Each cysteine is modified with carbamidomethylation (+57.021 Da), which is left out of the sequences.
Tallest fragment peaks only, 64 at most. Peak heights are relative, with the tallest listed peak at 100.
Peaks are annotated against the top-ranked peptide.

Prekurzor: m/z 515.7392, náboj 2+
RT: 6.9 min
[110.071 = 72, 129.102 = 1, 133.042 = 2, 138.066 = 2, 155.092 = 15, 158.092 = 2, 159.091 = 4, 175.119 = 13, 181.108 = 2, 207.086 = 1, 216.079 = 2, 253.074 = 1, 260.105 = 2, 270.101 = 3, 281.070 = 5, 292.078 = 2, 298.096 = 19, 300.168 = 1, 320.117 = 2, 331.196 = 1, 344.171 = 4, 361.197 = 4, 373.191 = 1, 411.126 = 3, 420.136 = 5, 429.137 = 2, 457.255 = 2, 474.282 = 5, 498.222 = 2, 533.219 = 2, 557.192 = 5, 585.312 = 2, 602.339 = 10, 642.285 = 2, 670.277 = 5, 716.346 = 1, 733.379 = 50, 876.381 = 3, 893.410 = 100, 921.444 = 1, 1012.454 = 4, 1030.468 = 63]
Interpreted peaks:
110.071	Imm-H
133.042	Imm-C(cam)
158.092	y1-NH3
159.091	Imm-W
175.119	y1
260.105	int MQ
270.101	a2
292.078	int CM
298.096	b2
300.168	int LW
344.171	y2-NH3
361.197	y2
373.191	int MQL
411.126	b3-H2O
420.136	int CMQ
429.137	b3
457.255	y3-NH3
474.282	y3
533.219	int CMQL
557.192	b4
585.312	y4-NH3
602.339	y4
642.285	a5
670.277	b5
716.346	y5-NH3
733.379	y5
876.381	y6-NH3
893.410	y6
1030.468	prec
Putative peptide: HCMQLWR, 99%
Modified residues: only the fixed ones
Molecular formula: C44H67N15O10S2
Calculated mass: 1029.4637 Da
Mass error: +0.2 ppm
Intensity explained: 91%
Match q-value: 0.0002
Precursor neutral mass: 1029.464 Da
Stretches of unproven order: none

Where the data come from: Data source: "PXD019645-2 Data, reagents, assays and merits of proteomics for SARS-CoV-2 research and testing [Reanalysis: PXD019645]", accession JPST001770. Cleavage enzyme: trypsin. Instrument used: Orbitrap Fusion Lumos.